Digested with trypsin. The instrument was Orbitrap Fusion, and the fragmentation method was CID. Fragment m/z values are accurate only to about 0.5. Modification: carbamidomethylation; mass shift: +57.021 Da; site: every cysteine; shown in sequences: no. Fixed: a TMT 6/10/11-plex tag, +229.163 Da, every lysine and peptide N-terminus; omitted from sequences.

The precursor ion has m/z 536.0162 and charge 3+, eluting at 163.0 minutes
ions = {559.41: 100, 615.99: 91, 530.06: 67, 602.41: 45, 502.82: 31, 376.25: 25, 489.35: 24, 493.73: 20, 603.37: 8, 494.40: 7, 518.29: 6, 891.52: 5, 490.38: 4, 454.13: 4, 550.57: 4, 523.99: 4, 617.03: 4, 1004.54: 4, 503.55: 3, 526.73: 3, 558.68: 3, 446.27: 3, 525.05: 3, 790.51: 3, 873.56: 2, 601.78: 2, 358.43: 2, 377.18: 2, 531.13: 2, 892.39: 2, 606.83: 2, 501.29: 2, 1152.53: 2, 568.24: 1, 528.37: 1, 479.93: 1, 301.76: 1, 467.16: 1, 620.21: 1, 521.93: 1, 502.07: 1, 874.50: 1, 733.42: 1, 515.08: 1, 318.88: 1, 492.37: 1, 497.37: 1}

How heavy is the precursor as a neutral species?
Taking the proton mass 1.00728 off the m/z and then multiplying by 3 gives 1605.027 Da.

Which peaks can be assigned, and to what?
376.25 (y1) | 489.35 (y2) | 602.41 (y3) | 873.56 (y6) | 733.42 (b5) | 790.51 (b6) | 891.52 (b7) | 446.27 (b7^2) | 1004.54 (b8) | 502.82 (b8^2) | 559.41 (b9^2) | 615.99 (b10^2) | 493.73 (y7^2 or b8-18^2) | 530.06 (precursor-18^3) | 490.38 (y2 M+1) | 603.37 (y3 M+1) | 874.50 (y6 M+1) | 892.39 (b7 M+1)

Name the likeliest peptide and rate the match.
FVGSLGTIIIK 0.99

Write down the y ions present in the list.
y1, y2, y3 and y6.

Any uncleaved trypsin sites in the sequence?
None.

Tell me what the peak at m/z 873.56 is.
The signal at m/z 873.56 is annotated y6: the last 6 residues (GTIIIK), charge 1+.